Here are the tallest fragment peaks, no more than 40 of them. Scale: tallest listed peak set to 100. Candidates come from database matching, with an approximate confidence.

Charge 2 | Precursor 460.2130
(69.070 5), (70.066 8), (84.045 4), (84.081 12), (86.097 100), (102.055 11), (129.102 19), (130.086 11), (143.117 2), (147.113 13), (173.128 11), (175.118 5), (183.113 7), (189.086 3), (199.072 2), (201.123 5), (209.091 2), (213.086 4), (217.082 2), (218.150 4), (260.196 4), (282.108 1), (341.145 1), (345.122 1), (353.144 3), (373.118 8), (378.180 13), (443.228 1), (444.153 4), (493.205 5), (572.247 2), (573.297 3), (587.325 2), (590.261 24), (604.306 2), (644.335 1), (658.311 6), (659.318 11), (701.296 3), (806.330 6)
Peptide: ISEPDC(cam)AK, probability 0.99
Mods: carbamidomethylation on C6 | Elemental formula: C37H62N10O15S | Protein match: Adenylate kinase (adk, A0A1I7NCN8) | Location: 72-79 | Observed mass: 918.411 Da | Order taken from the database: none
Assigned peaks:
(69.070 5) = unknown, (70.066 8) = imm(P), (84.045 4) = imm(E-H2O), (84.081 12) = imm(K-NH3), (86.097 100) = imm(L/I), (102.055 11) = imm(E), (129.102 19) = y1-H2O, (130.086 11) = y1-NH3, (143.117 2) = unknown, (147.113 13) = y1, (173.128 11) = a2, (175.118 5) = unknown, (183.113 7) = b2-H2O, (189.086 3) = internal SE-CO, (199.072 2) = internal SE-H2O, (201.123 5) = b2, (209.091 2) = unknown, (213.086 4) = internal PD, (217.082 2) = internal SE, (218.150 4) = y2, (260.196 4) = unknown, (282.108 1) = unknown, (341.145 1) = unknown, (345.122 1) = unknown, (353.144 3) = unknown, (373.118 8) = internal PDC(cam), (378.180 13) = y3, (443.228 1) = unknown, (444.153 4) = internal PDC(cam)A, (493.205 5) = y4, (572.247 2) = y5-H2O, (573.297 3) = unknown, (587.325 2) = unknown, (590.261 24) = y5, (604.306 2) = unknown, (644.335 1) = unknown, (658.311 6) = unknown, (659.318 11) = unknown, (701.296 3) = y6-H2O, (806.330 6) = y7

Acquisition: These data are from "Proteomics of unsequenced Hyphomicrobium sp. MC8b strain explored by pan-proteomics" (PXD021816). Sample species: Hyphomicrobium sp. MC8b. Sample details: strain: MC8b; material: cells; medium: mineral minimal medium; time: exponential phase; genome: PRJEB40967. Digestion protease: trypsin. MS used: Q Exactive HF.